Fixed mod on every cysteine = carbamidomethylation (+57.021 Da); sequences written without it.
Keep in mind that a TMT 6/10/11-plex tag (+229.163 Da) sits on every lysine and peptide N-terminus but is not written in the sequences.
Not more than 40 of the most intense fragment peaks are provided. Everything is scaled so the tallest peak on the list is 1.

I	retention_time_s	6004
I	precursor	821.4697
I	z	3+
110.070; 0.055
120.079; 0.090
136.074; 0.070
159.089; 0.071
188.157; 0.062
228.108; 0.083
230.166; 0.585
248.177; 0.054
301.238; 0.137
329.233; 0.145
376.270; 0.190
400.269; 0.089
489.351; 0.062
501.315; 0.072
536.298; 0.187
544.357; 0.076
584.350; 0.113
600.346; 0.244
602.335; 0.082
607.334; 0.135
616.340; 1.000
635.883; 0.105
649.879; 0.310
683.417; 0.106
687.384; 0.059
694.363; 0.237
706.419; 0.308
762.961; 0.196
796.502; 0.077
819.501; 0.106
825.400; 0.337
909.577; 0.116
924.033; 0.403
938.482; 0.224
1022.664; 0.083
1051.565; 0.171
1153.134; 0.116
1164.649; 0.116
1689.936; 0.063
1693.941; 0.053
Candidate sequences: {"VATDPKEVLLLMSACK": "firm, 99%"}
Mods: only the fixed ones; Calculated mass: 2461.4257 Da; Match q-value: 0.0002; Measured neutral mass: 2461.387 Da
Peak assignments:
230.166,tag ion
301.238,a1
329.233,b1
376.270,y1
400.269,b2
501.315,b3
536.298,y2
584.350,int. PKE
600.346,b7^2
607.334,y3
616.340,b4
649.879,b8^2
683.417,int. PKEV
694.363,y4
706.419,b9^2
762.961,b10^2
796.502,int. PKEVL
819.501,b11^2
825.400,y5
909.577,int. PKEVLL
924.033,y12^2
938.482,y6
1051.565,y7
1164.649,y8

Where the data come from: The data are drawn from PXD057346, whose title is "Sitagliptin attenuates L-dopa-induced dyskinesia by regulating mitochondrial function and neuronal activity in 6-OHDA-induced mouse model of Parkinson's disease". The biological source of the sample is Mus musculus. Conditions of this sample: run type: fraction series; material: striatum; mixed conditions: vehicle + L-dopa and sitagliptin + L-dopa; fraction: fraction 03. For digestion, trypsin was used. Run on Orbitrap Exploris 240, fragmented with HCD.